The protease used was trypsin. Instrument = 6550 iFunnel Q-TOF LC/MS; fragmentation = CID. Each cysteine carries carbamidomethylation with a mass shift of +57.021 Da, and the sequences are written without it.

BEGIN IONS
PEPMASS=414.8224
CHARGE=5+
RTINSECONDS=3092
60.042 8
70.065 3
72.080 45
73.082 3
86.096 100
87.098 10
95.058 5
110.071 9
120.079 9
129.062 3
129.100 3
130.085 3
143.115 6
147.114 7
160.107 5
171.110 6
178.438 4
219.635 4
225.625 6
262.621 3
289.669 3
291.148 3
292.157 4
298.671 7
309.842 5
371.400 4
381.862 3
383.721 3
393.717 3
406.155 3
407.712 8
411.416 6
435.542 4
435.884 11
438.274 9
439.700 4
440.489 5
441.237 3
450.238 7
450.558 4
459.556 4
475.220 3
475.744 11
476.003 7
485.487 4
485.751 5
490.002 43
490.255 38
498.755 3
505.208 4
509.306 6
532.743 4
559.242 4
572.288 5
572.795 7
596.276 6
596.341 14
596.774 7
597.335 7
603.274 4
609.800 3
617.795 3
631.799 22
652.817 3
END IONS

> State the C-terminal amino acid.
K (lysine).

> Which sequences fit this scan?
LGAAHLGLGHFDDAVSAYKK, probability 0.99

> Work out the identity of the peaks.
72.080 = V immonium, 73.082 = V immonium M+1, 86.096 = L/I immonium, 87.098 = L/I immonium M+1, 110.071 = H immonium, 120.079 = F immonium, 129.100 = y1-H2O, 130.085 = y1-NH3, 143.115 = a2, 147.114 = y1, 171.110 = b2, 219.635 = y3++, 225.625 = b5++, 289.669 = y5-H2O++, 298.671 = y5++, 309.842 = b10+++, 381.862 = y10+++, 383.721 = y7++, 411.416 = p-NH3^5, 435.542 = b13+++, 438.274 = y3, 441.237 = y8++, 450.238 = b5, 498.755 = y9++, 509.306 = y4, 572.288 = y10++, 572.795 = y10++ M+1, 596.341 = y5, 631.799 = y11-H2O++, 652.817 = b13++

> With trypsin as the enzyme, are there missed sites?
1 found, after K19.